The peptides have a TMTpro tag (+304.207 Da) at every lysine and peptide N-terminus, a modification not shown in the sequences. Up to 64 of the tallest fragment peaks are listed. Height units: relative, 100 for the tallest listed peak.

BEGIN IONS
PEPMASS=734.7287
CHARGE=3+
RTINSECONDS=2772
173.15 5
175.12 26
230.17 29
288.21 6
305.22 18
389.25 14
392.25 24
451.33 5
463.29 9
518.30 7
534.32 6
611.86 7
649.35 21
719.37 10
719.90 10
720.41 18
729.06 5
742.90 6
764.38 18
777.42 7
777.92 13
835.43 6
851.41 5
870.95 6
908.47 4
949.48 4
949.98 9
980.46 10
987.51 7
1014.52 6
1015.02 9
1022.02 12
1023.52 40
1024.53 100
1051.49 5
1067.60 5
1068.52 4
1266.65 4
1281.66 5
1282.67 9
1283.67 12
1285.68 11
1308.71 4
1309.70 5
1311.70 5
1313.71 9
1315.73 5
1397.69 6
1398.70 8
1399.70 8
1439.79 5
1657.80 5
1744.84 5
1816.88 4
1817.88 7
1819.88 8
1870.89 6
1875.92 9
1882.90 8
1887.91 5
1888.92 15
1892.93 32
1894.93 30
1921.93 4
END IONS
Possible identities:
- SAADDSEAKSNELTR: 0.99
Formula: C78[13C]14H154N22[15N]4O35; Monoisotopic mass: 2201.1421 Da; Bond coverage: 12 of 14; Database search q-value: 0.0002; Source protein: Nucleoprotein TPR (Tpr, F6ZDS4); Residues: 365-379; Residues the ladder does not order: S10-N11, L13-T14
Peak annotations: 175.12 (y1); 305.22 (cleaved tag); 389.25 (y3); 392.25 (b1); 463.29 (b2); 518.30 (y4); 534.32 (b3); 611.86 (y8++); 649.35 (b4); 719.37 (y6); 719.90 (y10++); 729.06 (precursor-NH3+++); 764.38 (b5); 777.42 (y11++); 851.41 (b6); 980.46 (b7); 1051.49 (b8)

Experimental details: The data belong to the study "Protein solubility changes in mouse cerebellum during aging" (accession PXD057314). The material is from Mus musculus. enzyme=trypsin. Fragmentation was carried out by HCD, with Orbitrap Exploris 480 as the instrument.